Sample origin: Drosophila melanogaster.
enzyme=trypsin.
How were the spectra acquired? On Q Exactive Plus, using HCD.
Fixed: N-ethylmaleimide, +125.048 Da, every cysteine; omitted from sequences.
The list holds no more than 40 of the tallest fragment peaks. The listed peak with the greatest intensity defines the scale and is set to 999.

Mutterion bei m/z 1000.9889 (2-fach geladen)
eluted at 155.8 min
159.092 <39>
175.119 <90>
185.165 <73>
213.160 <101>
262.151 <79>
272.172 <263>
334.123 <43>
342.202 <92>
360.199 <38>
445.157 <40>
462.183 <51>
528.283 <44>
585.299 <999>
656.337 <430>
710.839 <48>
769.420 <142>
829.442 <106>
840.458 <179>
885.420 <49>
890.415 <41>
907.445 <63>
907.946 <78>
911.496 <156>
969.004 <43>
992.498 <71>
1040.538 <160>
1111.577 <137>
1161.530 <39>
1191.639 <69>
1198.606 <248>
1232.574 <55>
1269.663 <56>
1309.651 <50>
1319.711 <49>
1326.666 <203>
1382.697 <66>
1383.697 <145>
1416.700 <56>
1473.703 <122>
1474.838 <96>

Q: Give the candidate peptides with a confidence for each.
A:
1. LVEWM(ox)QSAEAALAPSEPR (99%)

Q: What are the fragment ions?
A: 159.092 imm(W), 175.119 y1, 185.165 a2, 213.160 b2, 272.172 y2, 334.123 int WM(ox), 342.202 b3, 462.183 int WM(ox)Q, 528.283 b4, 585.299 y5, 656.337 y6, 769.420 y7, 840.458 y8, 890.415 b7, 911.496 y9, 1040.538 y10, 1111.577 y11, 1161.530 b10, 1198.606 y12, 1232.574 b11, 1309.651 y13-NH3, 1326.666 y13, 1473.703 y14

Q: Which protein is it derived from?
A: Short stop, isoform H (shot, A1Z9J3), residues 6891 to 6908.

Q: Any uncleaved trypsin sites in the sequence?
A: None present.